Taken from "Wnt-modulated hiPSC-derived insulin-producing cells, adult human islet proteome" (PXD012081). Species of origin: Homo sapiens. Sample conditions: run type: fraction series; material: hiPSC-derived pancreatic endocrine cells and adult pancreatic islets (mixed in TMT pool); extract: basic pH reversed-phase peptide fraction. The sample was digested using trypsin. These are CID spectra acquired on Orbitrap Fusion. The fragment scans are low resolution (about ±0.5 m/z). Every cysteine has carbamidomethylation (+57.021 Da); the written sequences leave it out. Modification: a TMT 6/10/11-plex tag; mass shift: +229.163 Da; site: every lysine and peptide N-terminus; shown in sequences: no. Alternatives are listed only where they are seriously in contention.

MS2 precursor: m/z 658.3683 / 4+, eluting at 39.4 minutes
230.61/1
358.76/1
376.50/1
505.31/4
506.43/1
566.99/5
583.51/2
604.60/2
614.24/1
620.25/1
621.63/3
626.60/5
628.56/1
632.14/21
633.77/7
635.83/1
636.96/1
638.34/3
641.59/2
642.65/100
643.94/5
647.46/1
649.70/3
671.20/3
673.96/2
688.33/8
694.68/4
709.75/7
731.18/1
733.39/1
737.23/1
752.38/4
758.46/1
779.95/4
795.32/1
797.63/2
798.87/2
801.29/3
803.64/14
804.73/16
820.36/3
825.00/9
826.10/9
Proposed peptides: {"M(ox)VQEAEKYKAEDEK": "99%"}
PTMs: oxidation on M1; Formula: C104[13C]16H196N22[15N]4O36S; Monoisotopic mass: 2629.4444 Da; Precursor error: -0.1 ppm; Protein's organism: Homo sapiens; Precursor neutral mass: 2629.444 Da; Order not shown by the fragments: M1-A5, E6-K9, A10-D12, E13-K14
Fragment matches: 505.31 (y2), 506.43 (y2+i), 803.64 (y5-17), 804.73 (b5), 820.36 (y5)